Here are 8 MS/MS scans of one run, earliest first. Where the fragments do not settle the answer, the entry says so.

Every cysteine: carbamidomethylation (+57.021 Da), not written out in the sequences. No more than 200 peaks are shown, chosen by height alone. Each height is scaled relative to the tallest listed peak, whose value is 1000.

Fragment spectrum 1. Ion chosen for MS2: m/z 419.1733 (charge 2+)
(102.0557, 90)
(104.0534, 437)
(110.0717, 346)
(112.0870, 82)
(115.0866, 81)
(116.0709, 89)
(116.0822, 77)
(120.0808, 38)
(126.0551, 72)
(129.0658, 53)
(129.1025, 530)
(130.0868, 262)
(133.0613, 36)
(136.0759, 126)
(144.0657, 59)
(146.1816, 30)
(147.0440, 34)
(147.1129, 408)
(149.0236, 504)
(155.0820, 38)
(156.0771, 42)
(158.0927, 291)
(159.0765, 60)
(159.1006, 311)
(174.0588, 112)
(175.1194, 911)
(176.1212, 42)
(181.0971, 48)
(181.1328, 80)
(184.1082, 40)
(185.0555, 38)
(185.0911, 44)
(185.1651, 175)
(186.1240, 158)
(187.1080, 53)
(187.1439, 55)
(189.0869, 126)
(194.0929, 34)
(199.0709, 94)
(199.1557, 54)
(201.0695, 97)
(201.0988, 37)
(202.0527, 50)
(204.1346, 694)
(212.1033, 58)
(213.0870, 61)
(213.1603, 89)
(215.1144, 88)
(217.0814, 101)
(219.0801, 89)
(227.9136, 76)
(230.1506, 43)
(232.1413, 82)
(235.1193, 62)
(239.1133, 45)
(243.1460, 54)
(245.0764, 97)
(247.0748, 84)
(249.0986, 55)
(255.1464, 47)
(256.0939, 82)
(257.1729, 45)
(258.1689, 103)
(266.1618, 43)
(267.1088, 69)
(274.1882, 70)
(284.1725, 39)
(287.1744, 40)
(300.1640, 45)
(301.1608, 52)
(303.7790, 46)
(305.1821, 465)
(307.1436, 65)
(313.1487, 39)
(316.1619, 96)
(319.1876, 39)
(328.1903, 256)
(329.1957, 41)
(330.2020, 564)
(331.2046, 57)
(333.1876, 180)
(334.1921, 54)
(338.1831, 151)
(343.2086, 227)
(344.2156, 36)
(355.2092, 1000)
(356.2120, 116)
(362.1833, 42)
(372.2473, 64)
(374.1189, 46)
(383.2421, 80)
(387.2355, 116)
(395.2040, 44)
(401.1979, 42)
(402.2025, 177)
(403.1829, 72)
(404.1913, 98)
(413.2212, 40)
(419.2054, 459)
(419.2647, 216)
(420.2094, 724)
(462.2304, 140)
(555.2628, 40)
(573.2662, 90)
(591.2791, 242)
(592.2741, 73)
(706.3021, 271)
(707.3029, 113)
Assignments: y1+ at 175.1194, Imm-M at 104.0534, y1-NH3+ at 158.0927, y6+ at 706.3021, y5+ at 591.2791, y3+ at 333.1876, y4+ at 462.2304, y6+ isotope at 707.3029, y3-NH3+ at 316.1619, y5-H2O+ at 573.2662, Imm-E at 102.0557, a2+ at 219.0801, y2-NH3+ at 215.1144, b2+ at 247.0748, Imm-R-NH3 at 112.0870, y2+ at 232.1413, y3+ isotope at 334.1921, internal-DEE at 374.1189, y1+ isotope at 176.1212
Best hit: MDEETGR
Estimated confidence: 0.99
Calculated monoisotopic mass: 836.3334 Da; Precursor mass error: -1.7 ppm; Bond coverage: 6 of 6

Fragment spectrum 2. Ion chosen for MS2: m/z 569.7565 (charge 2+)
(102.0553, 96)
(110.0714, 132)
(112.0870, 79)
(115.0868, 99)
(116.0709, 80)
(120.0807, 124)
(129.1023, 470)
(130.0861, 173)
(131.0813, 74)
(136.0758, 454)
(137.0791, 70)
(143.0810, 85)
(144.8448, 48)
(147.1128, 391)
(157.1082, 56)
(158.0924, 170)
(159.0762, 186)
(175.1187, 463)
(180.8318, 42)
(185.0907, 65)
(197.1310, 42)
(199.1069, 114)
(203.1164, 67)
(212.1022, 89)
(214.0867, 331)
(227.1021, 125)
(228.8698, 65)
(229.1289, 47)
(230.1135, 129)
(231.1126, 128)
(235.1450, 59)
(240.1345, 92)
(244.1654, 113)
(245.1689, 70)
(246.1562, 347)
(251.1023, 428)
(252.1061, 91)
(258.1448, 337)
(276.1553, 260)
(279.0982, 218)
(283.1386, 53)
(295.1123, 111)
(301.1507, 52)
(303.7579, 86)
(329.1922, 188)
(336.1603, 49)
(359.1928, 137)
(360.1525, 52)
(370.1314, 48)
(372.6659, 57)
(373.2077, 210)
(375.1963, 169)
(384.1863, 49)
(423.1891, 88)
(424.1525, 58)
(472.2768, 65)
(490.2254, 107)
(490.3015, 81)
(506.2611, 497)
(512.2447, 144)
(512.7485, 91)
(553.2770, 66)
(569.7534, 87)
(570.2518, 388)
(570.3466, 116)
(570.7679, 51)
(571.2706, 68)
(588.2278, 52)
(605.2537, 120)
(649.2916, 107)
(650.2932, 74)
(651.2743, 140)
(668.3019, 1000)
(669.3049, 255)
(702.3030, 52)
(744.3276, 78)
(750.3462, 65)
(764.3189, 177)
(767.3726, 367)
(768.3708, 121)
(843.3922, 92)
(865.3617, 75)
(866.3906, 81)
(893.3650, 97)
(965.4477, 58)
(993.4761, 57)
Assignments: y1+ at 175.1187, Imm-Y at 136.0758, a2+ at 251.1023, y2+ at 246.1562, b2+ at 279.0982, b6+ at 764.3189, y1-NH3+ at 158.0924, y3+ at 375.1963, y8++ at 512.2447, y5+ at 605.2537, y4+ at 490.2254, b5+ at 649.2916, b7+ at 893.3650, Imm-E at 102.0553, y7-NH3+ at 843.3922, y8++ isotope at 512.7485, a2+ isotope at 252.1061, Imm-R-NH3 at 112.0870, y6-NH3+ at 744.3276, b5+ isotope at 650.2932, Imm-Y isotope at 137.0791, y6-NH3++ at 372.6659, y1-H2O+ at 157.1082, y5-NH3+ at 588.2278, b3-H2O+ at 360.1525, y2-NH3+ at 229.1289
Best hit: DYVRDDEAR
Estimated confidence: 0.90
Calculated monoisotopic mass: 1137.5051 Da; Precursor mass error: -5.8 ppm; Bond coverage: 7 of 8

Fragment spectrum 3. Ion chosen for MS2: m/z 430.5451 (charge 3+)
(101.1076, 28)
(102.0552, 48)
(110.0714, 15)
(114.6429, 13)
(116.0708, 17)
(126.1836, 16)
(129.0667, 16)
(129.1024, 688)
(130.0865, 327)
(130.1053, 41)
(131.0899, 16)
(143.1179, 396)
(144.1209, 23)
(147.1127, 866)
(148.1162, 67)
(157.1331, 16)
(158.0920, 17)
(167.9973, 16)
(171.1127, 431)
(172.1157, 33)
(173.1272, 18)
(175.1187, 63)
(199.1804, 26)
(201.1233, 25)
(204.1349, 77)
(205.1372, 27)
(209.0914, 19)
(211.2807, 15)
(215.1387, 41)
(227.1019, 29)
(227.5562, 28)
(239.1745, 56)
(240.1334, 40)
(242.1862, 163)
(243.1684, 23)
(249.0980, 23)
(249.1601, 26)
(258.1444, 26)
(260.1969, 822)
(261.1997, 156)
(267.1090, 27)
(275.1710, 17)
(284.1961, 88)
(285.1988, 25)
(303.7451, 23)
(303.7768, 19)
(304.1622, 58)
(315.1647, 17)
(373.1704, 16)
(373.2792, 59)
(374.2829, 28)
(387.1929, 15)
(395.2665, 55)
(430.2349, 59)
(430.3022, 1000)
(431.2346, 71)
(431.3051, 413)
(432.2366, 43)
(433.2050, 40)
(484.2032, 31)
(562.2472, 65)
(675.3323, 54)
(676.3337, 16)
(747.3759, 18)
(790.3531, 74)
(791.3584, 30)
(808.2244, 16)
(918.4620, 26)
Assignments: y6+ at 790.3531, y4+ at 562.2472, y1+ at 175.1187, y2+ at 304.1622, y5+ at 675.3323, Imm-E at 102.0552, a2+ at 215.1387, y3+ at 433.2050, y6+ isotope at 791.3584, Imm-K at 101.1076, y7+ at 918.4620, y1-NH3+ at 158.0920, y5+ isotope at 676.3337
Best hit: LEEKDIEEER
Estimated confidence: 0.90
Calculated monoisotopic mass: 1288.6147 Da; Precursor mass error: -0.9 ppm; Bond coverage: 7 of 9

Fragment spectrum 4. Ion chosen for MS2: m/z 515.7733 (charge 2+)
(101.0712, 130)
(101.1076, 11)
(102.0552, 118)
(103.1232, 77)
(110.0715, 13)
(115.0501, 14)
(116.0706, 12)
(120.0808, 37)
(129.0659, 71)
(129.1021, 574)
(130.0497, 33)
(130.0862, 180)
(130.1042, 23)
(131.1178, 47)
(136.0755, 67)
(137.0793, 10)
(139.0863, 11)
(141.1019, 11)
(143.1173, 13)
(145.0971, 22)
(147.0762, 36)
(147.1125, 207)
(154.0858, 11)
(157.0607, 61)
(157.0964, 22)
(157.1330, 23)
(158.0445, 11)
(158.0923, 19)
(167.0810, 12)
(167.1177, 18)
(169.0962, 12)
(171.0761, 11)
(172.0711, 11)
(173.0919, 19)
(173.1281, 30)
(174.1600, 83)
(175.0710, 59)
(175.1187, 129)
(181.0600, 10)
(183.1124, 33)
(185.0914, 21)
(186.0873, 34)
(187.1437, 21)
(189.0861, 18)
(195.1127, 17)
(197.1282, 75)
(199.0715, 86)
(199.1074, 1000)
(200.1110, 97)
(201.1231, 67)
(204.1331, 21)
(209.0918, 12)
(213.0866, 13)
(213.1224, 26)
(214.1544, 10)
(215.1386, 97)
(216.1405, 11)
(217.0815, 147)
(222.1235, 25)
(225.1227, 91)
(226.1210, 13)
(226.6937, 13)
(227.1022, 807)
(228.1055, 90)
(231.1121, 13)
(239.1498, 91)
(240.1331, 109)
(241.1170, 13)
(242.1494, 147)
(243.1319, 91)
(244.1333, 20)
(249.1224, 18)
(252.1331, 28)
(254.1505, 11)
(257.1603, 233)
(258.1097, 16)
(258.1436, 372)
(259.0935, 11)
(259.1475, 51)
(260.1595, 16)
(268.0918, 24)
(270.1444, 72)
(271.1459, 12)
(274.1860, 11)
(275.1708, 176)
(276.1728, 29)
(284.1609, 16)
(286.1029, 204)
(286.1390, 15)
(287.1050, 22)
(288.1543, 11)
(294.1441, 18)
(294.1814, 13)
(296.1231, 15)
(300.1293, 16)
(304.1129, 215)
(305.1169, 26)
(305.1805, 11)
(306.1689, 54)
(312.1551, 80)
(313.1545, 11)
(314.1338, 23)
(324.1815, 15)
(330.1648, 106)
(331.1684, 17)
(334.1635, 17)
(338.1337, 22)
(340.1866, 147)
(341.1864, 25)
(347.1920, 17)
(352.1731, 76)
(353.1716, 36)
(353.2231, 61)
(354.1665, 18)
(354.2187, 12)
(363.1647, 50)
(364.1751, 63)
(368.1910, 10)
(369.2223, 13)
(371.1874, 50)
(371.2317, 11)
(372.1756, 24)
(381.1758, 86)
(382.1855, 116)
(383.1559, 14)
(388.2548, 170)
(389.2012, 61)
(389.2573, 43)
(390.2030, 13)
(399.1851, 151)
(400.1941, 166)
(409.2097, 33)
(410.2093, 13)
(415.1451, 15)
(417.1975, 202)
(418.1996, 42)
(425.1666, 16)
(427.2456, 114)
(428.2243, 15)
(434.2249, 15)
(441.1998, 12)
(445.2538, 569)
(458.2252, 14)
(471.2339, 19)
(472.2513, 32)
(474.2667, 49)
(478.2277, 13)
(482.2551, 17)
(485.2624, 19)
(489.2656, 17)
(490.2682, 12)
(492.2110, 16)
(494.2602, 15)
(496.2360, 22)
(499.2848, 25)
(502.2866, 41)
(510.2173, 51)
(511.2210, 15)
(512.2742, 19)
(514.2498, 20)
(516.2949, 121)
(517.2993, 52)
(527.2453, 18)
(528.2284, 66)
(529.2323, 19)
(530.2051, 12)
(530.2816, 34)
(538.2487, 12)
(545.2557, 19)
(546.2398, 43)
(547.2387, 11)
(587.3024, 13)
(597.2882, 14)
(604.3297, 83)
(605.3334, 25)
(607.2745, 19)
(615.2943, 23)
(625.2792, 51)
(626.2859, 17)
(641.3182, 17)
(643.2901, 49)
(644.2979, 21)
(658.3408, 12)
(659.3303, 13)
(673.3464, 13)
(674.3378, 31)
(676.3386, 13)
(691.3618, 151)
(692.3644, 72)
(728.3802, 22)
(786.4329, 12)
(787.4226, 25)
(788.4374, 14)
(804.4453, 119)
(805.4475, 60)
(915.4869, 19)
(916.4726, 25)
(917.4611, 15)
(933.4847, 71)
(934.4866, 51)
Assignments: a2+ at 199.1074, b2+ at 227.1022, y1-H2O+ at 129.1021, y2-NH3+ at 258.1436, y2-H2O+ at 257.1603, internal-SSE at 304.1129, y1+ at 147.1125, internal-SSE-H2O at 286.1029, internal-ELSS at 417.1975, y1-NH3+ at 130.0862, y2+ at 275.1708, y3+ at 388.2548, y6+ at 691.3618, b3+ at 340.1866, Imm-Q at 101.0712, y7+ at 804.4453, Imm-E at 102.0552, internal-ELS at 330.1648, a2+ isotope at 200.1110, b2+ isotope at 228.1055, y5+ at 604.3297, internal-ELS-H2O at 312.1551, y6+ isotope at 692.3644, internal-LSS-H2O at 270.1444, y8+ at 933.4847, y7+ isotope at 805.4475, y2-NH3+ isotope at 259.1475, b6-H2O+ at 625.2792, y8+ isotope at 934.4866, b6+ at 643.2901, y3+ isotope at 389.2573, internal-ELSS isotope at 418.1996, b4-H2O+ at 409.2097, y6-NH3+ at 674.3378, y2+ isotope at 276.1728, internal-SSE isotope at 305.1169, y5+ isotope at 605.3334, b3+ isotope at 341.1864, y4-H2O+ at 499.2848, y7-NH3+ at 787.4226, a6+ at 615.2943, y1-H2O+ isotope at 130.1042, internal-SSE-H2O isotope at 287.1050, b5-H2O+ at 496.2360, b6+ isotope at 644.2979, b6-H2O+ isotope at 626.2859, internal-ELS isotope at 331.1684, internal-SELQ at 458.2252, y5-NH3+ at 587.3024, b4-H2O+ isotope at 410.2093, y6-H2O+ at 673.3464, y7-H2O+ at 786.4329, b2-H2O+ at 209.0918, internal-LSS-H2O isotope at 271.1459, y3-NH3+ at 371.2317, internal-LSS at 288.1543, Imm-K at 101.1076
Best hit: PELSSELQK
Estimated confidence: 0.99
Calculated monoisotopic mass: 1029.5342 Da; Precursor mass error: -2.1 ppm; Bond coverage: 7 of 8

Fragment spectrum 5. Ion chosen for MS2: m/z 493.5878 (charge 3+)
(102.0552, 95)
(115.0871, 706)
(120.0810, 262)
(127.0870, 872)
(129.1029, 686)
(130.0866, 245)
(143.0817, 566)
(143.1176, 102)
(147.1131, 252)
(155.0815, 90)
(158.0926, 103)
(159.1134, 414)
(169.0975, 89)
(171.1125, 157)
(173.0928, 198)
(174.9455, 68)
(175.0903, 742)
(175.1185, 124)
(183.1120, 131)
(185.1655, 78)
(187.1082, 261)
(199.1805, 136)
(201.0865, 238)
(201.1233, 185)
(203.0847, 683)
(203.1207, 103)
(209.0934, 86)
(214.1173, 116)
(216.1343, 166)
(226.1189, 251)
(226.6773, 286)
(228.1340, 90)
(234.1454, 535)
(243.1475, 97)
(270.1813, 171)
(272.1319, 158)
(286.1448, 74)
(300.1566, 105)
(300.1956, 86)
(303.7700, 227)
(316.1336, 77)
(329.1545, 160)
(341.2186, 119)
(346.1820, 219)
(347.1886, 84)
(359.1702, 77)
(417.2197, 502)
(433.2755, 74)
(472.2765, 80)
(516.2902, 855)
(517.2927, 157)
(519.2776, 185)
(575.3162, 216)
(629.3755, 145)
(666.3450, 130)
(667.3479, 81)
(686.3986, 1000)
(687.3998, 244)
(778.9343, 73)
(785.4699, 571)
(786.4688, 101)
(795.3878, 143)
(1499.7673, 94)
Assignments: y3++ at 175.0903, a2+ at 115.0871, y1-H2O+ at 129.1029, b2+ at 143.0817, y2+ at 234.1454, Imm-F at 120.0810, y1+ at 147.1131, y1-NH3+ at 130.0866, y5+ at 519.2776, y2-H2O+ at 216.1343, y7+ at 795.3878, y6+ at 666.3450, b3+ at 214.1173, internal-AEV at 300.1566, Imm-E at 102.0552, y6+ isotope at 667.3479
Best hit: AAAEVNKEFGLDSK
Estimated confidence: 0.99
Calculated monoisotopic mass: 1477.7413 Da; Precursor mass error: +0.2 ppm; Bond coverage: 8 of 13
Apparently also in the isolation window: AMVGIVAGGGR, 2+, precursor 494.27. Ions: y1+ at 175.1185, b2+ at 203.0847, y4+ at 346.1820, y5+ at 417.2197, y6+ at 516.2902, y7+ at 629.3755, y8+ at 686.3986

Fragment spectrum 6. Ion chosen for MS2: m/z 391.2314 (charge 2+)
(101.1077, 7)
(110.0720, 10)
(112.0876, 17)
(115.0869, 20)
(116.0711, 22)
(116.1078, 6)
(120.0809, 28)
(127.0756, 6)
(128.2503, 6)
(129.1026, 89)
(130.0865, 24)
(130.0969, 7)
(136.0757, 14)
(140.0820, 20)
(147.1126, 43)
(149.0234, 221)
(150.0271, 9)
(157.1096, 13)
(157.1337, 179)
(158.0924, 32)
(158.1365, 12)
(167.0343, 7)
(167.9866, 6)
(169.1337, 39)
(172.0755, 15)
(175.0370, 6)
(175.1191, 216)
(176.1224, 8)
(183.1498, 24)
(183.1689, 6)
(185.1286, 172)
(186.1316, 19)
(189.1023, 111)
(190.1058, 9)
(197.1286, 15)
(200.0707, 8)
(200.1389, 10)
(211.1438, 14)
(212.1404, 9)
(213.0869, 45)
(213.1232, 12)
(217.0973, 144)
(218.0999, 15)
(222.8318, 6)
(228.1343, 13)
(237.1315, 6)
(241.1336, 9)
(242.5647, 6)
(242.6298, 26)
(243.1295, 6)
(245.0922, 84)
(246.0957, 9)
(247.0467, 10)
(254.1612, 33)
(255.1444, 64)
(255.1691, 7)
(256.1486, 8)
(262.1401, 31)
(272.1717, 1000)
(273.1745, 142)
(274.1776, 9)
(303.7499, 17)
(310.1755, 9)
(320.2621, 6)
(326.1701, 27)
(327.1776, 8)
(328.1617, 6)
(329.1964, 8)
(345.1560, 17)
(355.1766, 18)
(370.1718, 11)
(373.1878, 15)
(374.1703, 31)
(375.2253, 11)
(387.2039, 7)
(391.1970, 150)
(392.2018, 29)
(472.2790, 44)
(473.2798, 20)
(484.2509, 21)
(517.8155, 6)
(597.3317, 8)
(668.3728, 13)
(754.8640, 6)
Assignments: y2+ at 272.1717, y1+ at 175.1191, a2+ at 157.1337, b2+ at 185.1286, y2+ isotope at 273.1745, y2-NH3+ at 255.1444, internal-PD at 213.0869, y2-H2O+ at 254.1612, y1-NH3+ at 158.0924, internal-LPD at 326.1701, y4++ at 242.6298, internal-LP-CO at 183.1498, y4+ at 484.2509, b2+ isotope at 186.1316, Imm-R-NH3 at 112.0876, internal-LP at 211.1438, y1-H2O+ at 157.1096, y6+ at 668.3728, a2+ isotope at 158.1365, y3-NH3+ at 370.1718, y2+ 2nd isotope at 274.1776, y1+ isotope at 176.1224, y5+ at 597.3317, y2-NH3+ isotope at 256.1486, y4++ isotope at 243.1295
Best hit: LALPDPR
Estimated confidence: 0.98
Calculated monoisotopic mass: 780.4494 Da; Precursor mass error: -1.5 ppm; Bond coverage: 5 of 6

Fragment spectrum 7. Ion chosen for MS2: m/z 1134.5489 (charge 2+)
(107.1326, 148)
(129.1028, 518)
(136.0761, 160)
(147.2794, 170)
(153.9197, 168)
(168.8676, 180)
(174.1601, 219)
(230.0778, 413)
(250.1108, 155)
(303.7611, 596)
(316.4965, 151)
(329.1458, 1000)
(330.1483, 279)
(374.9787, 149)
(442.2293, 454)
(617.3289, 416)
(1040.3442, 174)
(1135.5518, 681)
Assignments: b3+ at 329.1458, y1-H2O+ at 129.1028, b4+ at 442.2293, y6+ at 617.3289, b2+ at 230.0778, b3+ isotope at 330.1483, Imm-Y at 136.0761
Best hit: NDVIVLCDTYSADGKPTASNK
Estimated confidence: 0.60

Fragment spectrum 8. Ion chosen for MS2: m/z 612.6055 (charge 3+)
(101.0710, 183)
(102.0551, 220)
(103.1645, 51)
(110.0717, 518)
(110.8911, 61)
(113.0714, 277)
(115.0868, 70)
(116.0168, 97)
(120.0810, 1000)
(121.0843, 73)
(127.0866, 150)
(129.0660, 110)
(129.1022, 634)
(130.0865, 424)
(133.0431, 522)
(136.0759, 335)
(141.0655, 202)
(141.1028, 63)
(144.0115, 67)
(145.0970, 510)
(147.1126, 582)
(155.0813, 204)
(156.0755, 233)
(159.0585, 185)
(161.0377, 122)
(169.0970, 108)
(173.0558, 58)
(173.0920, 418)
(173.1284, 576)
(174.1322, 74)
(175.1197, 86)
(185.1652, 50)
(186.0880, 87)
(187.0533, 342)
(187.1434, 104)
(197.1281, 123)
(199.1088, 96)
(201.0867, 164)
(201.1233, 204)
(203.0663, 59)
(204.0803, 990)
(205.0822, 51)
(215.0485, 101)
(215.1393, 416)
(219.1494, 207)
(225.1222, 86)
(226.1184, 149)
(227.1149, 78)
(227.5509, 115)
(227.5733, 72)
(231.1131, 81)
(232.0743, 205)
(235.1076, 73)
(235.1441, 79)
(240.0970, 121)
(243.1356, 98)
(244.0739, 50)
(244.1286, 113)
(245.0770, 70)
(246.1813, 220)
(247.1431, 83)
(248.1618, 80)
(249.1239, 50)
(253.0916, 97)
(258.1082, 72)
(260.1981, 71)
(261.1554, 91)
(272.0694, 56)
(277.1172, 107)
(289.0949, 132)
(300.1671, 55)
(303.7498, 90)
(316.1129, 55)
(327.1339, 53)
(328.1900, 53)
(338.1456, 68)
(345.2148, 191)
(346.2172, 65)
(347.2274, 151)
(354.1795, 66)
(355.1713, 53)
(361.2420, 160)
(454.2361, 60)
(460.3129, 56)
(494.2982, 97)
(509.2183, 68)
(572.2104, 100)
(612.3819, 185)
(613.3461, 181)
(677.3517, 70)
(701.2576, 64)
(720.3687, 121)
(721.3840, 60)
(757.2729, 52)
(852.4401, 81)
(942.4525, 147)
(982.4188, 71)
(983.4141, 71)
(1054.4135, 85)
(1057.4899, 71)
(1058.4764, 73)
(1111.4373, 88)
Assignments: Imm-F at 120.0810, a2+ at 204.0803, y1-H2O+ at 129.1022, y1+ at 147.1126, a1+ at 133.0431, Imm-H at 110.0717, y1-NH3+ at 130.0865, Imm-E at 102.0551, y2+ at 246.1813, b2+ at 232.0743, Imm-Q at 101.0710, y3+ at 347.2274, internal-AGP at 226.1184, y8+ at 942.4525, b3+ at 289.0949, y4+ at 494.2982, Imm-F isotope at 121.0843, y9+ at 1057.4899, a2+ isotope at 205.0822
Best hit: CAGPAGQHDFGDEFTVK
Estimated confidence: 0.99
Calculated monoisotopic mass: 1834.7944 Da; Precursor mass error: +0.1 ppm; Bond coverage: 8 of 16

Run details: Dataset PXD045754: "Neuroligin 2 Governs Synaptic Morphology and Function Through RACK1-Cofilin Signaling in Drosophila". Source organism: Drosophila melanogaster. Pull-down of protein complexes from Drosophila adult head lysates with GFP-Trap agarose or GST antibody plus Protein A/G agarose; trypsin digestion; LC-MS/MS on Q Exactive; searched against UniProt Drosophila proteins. The sample: extract: affinity pull-down. The protease here was trypsin. Data were collected with HCD fragmentation on Q Exactive.